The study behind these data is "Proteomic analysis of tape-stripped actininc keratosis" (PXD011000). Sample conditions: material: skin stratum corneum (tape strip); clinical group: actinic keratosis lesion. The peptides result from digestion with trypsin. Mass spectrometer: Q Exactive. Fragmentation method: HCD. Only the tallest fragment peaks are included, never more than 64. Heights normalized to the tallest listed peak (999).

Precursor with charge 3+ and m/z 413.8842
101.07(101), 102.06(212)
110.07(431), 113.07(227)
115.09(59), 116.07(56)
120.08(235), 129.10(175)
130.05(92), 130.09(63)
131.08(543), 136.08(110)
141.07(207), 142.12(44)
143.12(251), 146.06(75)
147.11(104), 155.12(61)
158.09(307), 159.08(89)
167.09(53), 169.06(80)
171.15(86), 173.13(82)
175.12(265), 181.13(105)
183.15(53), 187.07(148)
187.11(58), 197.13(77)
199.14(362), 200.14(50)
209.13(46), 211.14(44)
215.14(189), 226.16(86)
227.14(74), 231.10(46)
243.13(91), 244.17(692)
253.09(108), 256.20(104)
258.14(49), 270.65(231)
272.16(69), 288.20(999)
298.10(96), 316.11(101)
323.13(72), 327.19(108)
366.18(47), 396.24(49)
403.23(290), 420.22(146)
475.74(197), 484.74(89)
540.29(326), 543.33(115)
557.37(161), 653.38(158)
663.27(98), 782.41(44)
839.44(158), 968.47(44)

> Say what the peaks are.
imm(E) 102.06
imm(H) 110.07
a1 131.08
y1-NH3 158.09
b1 159.08
int(EG-H2O) 169.06
y1 175.12
int(EG) 187.07
int(LE-CO) 215.14
int(LE) 243.13
a2 244.17
int(HD) 253.09
y4 2+ 270.65
b2 272.16
y2 288.20
int(EGE-H2O) 298.10
int(EGE) 316.11
y5 2+ 327.19
int(LHD) 366.18
y3 403.23
y7 2+ 420.22
y8-H2O 2+ 475.74
y8 2+ 484.74
y4 540.29
y5 653.38
y6 782.41
y7 839.44
y8 968.47

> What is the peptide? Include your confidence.
(cam)-TLEGELHDLR (confidence 0.85)

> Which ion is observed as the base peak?
For m/z 288.20, the assignment is y2: the last 2 residues (LR), charge 1+.

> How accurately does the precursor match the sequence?
Referenced to the computed m/z of 413.8824, the error is +4.2 ppm.

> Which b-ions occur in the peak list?
b1 and b2.